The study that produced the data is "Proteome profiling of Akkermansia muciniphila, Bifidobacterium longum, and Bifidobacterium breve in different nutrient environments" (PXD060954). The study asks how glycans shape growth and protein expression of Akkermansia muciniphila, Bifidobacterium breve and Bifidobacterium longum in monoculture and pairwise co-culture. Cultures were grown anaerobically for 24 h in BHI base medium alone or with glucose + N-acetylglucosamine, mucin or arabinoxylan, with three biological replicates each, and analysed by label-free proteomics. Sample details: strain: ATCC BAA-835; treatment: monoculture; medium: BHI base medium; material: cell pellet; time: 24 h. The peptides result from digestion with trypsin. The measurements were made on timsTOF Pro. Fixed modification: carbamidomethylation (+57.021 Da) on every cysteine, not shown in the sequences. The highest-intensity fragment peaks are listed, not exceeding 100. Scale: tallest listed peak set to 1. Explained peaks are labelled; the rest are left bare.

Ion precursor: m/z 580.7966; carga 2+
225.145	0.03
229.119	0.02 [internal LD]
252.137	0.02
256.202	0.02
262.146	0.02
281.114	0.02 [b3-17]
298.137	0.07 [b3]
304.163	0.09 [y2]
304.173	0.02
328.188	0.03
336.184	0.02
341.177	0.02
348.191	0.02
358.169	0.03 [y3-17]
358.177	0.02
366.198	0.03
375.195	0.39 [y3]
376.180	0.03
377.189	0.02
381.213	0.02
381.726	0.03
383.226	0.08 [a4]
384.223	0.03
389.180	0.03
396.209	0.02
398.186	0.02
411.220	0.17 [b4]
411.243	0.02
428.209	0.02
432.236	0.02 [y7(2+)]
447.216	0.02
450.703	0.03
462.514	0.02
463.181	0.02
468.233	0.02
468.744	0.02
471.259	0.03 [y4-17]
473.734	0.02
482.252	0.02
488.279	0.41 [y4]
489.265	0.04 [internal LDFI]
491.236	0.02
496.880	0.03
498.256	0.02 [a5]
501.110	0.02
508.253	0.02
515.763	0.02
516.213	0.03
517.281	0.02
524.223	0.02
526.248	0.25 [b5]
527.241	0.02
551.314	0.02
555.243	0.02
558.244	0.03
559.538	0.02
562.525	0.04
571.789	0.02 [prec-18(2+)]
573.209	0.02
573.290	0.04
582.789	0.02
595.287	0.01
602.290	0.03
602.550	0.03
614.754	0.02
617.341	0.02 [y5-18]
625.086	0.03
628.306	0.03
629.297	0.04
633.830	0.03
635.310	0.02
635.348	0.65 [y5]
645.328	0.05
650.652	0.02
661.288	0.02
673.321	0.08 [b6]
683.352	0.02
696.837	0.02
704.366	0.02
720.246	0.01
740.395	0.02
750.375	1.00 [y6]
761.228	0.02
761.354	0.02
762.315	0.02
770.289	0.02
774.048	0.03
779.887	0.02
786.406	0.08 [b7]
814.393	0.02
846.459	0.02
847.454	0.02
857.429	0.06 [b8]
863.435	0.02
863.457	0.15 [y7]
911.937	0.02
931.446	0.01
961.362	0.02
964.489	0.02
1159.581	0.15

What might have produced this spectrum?
  [Gln->pyro-Glu]-QSVLDFIAER, probability 99%

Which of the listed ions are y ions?
y2, y3, y4, y5, y6 and y7.